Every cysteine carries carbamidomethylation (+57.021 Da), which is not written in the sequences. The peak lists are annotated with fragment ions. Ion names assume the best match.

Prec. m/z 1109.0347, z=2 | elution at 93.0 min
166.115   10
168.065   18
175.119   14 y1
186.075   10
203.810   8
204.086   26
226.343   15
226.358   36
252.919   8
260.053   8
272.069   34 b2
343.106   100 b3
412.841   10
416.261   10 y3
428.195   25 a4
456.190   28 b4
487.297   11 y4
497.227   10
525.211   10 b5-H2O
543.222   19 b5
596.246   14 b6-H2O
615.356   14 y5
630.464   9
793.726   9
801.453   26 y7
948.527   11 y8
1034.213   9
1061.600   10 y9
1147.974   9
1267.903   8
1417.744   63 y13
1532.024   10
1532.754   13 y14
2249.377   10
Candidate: CQ[Ammonia-loss]ALSAADPGSDLFSVQALQR
Assignment confidence: favoured
Measured neutral mass: 2216.055 Da

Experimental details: Species sampled: Homo sapiens. Conditions of this sample: material: Achilles tendon biopsy; clinical group: acute Achilles tendon rupture; method: C18 nanoLC, Q Exactive HF, data-dependent HCD. Protein digestion was performed with trypsin. Fragmentation used: HCD.